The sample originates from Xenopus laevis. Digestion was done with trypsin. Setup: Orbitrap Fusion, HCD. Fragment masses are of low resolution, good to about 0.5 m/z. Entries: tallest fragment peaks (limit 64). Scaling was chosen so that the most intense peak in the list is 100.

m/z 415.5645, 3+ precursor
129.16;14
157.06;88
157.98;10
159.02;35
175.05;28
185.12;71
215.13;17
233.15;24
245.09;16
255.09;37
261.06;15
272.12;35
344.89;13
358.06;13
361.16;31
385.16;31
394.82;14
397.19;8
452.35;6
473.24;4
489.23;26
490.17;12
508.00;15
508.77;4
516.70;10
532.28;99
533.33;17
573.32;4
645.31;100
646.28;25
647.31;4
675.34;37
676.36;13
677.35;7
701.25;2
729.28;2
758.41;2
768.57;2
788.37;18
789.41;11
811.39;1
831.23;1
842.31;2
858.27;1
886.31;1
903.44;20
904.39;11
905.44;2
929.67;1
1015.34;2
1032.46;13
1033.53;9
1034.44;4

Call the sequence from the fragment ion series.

Precursor neutral mass is 1243.672 Da (m/z 415.5645, charge state 3+).

y ladder, starting at 19.018 for water plus a proton, read from the C-terminus:
y1 175.05: +156.03 = R
y2 361.16: +186.11 = W
y3 489.23: +128.07 = K/Q
y4 675.34: +186.11 = W
y5 788.37: +113.03 = L/I
y6 903.44: +115.07 = D
y7 1032.46: +129.02 = E
End of the y ladder to MH+: 212.22 = perhaps D + P, or L/I + V (order unknown)

Combined: {212.22}EDLW(K/Q)WR. These steps give only the mass of each gap. L stands for leucine or isoleucine, which have the same mass.

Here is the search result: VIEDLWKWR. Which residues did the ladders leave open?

212.22: VI, 212.152 by calculation
Total: 1243.671 Da calculated, 1243.672 Da from the precursor.

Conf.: 99%
Fragment assignments:
m/z 157.06: y1-H2O
m/z 159.02: imm W
m/z 175.05: y1
m/z 185.12: a2
m/z 245.09: y3++
m/z 344.89: y7+++
m/z 361.16: y2
m/z 394.82: y5++
m/z 452.35: y6++
m/z 489.23: y3
m/z 516.70: y7++
m/z 573.32: y8++
m/z 675.34: y4
m/z 676.36: y4 13C
m/z 788.37: y5
m/z 789.41: y5 13C
m/z 903.44: y6
m/z 904.39: y6 13C
m/z 1032.46: y7
m/z 1033.53: y7 13C